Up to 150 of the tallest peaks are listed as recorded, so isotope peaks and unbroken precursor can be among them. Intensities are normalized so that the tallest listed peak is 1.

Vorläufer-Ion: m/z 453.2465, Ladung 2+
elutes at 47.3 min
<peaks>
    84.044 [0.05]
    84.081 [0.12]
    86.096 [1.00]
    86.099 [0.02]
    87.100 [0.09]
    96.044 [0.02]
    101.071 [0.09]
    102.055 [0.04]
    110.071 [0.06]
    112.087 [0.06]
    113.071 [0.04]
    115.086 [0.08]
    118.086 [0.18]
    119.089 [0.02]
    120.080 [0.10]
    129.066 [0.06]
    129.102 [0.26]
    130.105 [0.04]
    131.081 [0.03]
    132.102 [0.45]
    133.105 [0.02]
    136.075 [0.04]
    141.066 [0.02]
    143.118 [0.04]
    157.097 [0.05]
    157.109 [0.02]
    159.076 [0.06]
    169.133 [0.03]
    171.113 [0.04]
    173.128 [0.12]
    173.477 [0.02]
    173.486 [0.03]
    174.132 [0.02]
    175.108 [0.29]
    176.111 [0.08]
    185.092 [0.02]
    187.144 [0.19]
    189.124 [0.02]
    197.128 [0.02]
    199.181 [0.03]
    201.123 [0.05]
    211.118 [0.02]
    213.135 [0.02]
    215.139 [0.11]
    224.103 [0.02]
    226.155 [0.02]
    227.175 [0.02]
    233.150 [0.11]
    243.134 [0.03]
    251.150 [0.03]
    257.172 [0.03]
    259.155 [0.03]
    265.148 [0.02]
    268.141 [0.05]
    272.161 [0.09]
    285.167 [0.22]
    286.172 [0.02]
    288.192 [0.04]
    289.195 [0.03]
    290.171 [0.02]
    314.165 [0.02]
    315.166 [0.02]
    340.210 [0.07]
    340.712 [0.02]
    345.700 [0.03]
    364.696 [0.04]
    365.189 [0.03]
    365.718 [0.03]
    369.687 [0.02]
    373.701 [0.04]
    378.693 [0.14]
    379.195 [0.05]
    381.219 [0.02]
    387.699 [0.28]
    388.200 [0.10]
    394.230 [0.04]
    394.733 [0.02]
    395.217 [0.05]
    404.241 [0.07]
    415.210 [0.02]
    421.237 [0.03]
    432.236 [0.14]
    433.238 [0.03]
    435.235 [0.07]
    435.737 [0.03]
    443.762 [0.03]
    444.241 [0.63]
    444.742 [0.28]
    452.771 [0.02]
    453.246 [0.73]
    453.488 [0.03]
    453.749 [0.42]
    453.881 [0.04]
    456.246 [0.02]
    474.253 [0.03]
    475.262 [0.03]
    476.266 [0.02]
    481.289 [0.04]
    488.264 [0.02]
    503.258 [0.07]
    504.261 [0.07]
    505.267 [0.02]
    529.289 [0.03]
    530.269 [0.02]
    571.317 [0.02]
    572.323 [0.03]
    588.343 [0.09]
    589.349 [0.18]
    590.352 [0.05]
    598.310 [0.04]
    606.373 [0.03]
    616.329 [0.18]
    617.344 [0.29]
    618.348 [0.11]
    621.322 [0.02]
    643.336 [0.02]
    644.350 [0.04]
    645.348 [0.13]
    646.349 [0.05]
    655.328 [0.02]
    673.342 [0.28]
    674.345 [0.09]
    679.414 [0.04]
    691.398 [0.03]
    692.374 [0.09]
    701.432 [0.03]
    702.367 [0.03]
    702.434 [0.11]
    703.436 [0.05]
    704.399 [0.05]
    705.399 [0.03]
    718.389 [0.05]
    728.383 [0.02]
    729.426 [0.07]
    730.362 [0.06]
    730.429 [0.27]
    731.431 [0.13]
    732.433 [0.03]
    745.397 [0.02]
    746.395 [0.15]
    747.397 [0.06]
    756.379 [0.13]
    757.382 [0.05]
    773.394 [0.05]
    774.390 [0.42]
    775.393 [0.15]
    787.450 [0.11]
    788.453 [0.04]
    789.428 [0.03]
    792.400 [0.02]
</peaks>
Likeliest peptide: GARFPSGTL [confident]
Modified residues: none
Chemical formula: C40H64N12O12
Calculated monoisotopic mass: 904.4767 Da
Error: +2.0 ppm
Share of listed intensity explained: 56%
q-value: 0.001
Protein match: Disintegrin and metalloproteinase domain-containing protein 9 (ADAM9, Q13443)
Residues: 4-12
Stretches of unproven order: G1-A2
Explained peaks: imm(L/I) 86.096 | imm(L/I) iso1 87.100 | a2 101.071 | imm(R-NH3) 112.087 | imm(F) 120.080 | b2 129.066 | internal-GT-CO 131.081 | y1 132.102 | y1 iso1 133.105 | internal-GT-H2O 141.066 | internal-PS-CO 157.097 | internal-GT 159.076 | internal-PS 185.092 | y2-H2O 215.139 | y2 233.150 | a3 257.172 | b5²⁺ 265.148 | b3-NH3 268.141 | y3-H2O 272.161 | b3 285.167 | b3 iso1 286.172 | y3 290.171 | b8-H2O²⁺ 378.693 | b8-H2O²⁺ iso1 379.195 | b8²⁺ 387.699 | b8²⁺ iso1 388.200 | a4 404.241 | b4-NH3 415.210 | b4 432.236 | b4 iso1 433.238 | prec-H2O²⁺ 444.241 | prec-H2O²⁺ iso1 444.742 | prec²⁺ 453.246 | prec²⁺ iso1 453.749 | y5-H2O 456.246 | y5 474.253 | internal-RFPS 488.264 | b5 529.289 | b6-H2O 598.310 | y6 621.322 | a7 645.348 | a7 iso1 646.349 | b7-H2O 655.328 | b7 673.342 | b7 iso1 674.345 | a8 746.395 | a8 iso1 747.397 | b8-H2O 756.379 | b8-H2O iso1 757.382 | b8 774.390 | b8 iso1 775.393

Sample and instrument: Source species: Homo sapiens. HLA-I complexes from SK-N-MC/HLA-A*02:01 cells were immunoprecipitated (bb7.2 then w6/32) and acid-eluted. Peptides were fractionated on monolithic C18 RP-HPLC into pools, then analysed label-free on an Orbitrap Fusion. Recorded for this sample: run type: fraction series; strain: SK-N-MC expressing HLA-A*02:01; material: cells; health: Ewing sarcoma; treatment: interferon gamma; dose: 100 IU/mL; time: 24 h; extract: HLA class I peptides (bb7.2 immunoprecipitation); fraction: 7. No protease was used to prepare these peptides. Which instrument and fragmentation? Orbitrap Fusion and HCD.